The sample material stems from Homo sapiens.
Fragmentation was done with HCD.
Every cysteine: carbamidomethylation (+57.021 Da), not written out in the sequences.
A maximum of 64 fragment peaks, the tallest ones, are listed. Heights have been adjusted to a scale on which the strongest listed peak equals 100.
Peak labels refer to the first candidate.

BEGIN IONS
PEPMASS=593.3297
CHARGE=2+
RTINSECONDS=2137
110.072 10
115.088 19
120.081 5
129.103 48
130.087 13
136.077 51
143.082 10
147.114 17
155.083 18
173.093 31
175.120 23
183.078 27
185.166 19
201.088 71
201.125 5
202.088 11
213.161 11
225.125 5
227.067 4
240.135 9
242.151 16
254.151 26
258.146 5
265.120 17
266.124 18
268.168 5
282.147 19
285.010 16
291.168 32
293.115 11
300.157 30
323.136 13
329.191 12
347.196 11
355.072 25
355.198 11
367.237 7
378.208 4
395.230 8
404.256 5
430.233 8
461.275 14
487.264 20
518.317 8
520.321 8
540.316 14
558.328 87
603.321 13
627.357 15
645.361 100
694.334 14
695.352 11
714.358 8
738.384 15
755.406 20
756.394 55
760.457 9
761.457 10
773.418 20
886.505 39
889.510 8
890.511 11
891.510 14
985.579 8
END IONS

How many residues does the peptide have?
Residue count: 12.

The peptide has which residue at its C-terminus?
That is lysine (K).

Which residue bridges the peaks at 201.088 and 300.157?
They sit 99.069 apart, and that matches valine (V) (residue mass 99.068).

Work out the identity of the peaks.
129.103 y1-18 | 130.087 y1-17 | 147.114 y1 | 155.083 PG internal | 173.093 a2 | 183.078 b2-18 | 185.166 VL-28 internal | 201.088 b2 | 201.125 LS internal | 213.161 VL internal | 240.135 GLS-18 internal | 242.151 LQ internal | 258.146 GLS internal | 268.168 PGL internal | 282.147 b3-18 | 291.168 y3 | 300.157 b3 | 355.198 SPGL internal | 378.208 y8-18^2 | 395.230 b4-18 | 404.256 y4 | 461.275 y5 | 540.316 y6-18 | 558.328 y6 | 645.361 y7 | 755.406 y8-18 | 756.394 y8-17 | 773.418 y8 | 886.505 y9 | 985.579 y10

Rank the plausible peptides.
EAVLQSPGLSGK, very high, 99%

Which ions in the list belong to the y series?
y1, y3, y4, y5, y6, y7, y8, y9 and y10.

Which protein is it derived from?
Protein flightless-1 homolog (FLII, Q13045), residues 851 to 862.

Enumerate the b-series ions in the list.
b2 and b3.

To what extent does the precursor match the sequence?
Computed m/z 593.3273, giving +4.0 ppm error.